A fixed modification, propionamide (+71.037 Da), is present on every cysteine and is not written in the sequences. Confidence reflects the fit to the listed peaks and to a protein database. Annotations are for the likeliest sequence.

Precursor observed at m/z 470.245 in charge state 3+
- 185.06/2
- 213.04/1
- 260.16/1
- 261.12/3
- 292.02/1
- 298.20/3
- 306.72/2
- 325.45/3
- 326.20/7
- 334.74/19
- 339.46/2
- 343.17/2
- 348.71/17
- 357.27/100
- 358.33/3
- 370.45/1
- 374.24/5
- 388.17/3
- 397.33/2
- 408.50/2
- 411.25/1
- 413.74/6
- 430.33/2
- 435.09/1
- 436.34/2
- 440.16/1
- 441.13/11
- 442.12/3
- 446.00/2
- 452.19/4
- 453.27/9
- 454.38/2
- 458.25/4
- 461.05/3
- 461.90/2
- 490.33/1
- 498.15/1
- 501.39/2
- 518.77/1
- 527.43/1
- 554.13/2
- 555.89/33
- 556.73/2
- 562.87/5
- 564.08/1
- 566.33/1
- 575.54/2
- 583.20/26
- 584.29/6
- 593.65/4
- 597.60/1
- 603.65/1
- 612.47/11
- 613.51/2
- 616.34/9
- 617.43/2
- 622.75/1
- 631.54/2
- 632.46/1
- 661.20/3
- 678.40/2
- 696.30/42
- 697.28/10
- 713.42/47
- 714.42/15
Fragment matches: y7^2 (357.27), b7^2 (397.33), y8^2 (413.74), y4 (430.33), y5 (501.39), b5 (583.20), b5 isotope (584.29), y6 (616.34), y6 isotope (617.43), b6 (696.30), b6 isotope (697.28), y7 (713.42), y7 isotope (714.42)
Leading candidate: HSWGDLPDAGLIK (99%)
Mods: none
Chemical formula: C64H97N17O19
Bond coverage: 5 of 12
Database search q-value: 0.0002
Measured neutral mass: 1407.713 Da
Residues the ladder does not order: H1-D5, G10-K13

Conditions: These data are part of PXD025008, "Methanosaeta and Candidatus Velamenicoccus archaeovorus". Sample conditions: run type: fraction series; organism: Methanosaeta and Candidatus Velamenicoccus archaeovorus (enrichment culture); material: cells; medium: methanogenic medium with limonene as carbon source; extract: 10 000 S pellet (10kS cells); fraction: gel slice 02. The digestion used trypsin. Acquisition: CID on LTQ Orbitrap Velos. Fragment m/z values are accurate only to about 0.5.